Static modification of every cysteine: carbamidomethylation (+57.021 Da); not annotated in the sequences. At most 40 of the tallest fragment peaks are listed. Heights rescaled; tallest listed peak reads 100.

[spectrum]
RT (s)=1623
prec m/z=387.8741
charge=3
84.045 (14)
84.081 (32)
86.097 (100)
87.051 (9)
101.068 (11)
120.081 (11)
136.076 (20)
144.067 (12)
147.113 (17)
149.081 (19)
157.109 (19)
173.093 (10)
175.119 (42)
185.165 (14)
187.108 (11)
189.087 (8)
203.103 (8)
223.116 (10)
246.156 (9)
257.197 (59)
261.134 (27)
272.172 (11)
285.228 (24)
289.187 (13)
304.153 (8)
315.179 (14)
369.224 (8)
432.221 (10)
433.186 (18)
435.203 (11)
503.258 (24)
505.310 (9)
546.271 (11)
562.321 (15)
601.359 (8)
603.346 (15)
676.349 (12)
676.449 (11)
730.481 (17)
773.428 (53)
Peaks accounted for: 175.119 -> y1 | 432.221 -> y3 | 503.258 -> y4 | 433.186 -> b3 | 546.271 -> b4 | 157.109 -> y1-H2O | 84.045 -> imm E-H2O | 86.097 -> imm L/I
Peptide: RM[Oxidation]ELLAQER - tentative; else RM[Oxidation]EILAQER - tentative
Neutral mass: 1160.600 Da

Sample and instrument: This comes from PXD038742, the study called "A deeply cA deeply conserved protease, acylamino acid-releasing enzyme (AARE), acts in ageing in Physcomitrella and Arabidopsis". The study examines the role of acylamino acid-releasing enzymes (AARE), proteases acting on oxidized proteins, in plant ageing in the moss Physcomitrella and in Arabidopsis. Proteomics here covers immunoprecipitations of Citrine-tagged PpAARE isoforms from Physcomitrella protonema to identify the tagged protein and its interaction partners, including other AARE isoforms. The proteins underwent trypsin digestion. The instrument was Q Exactive.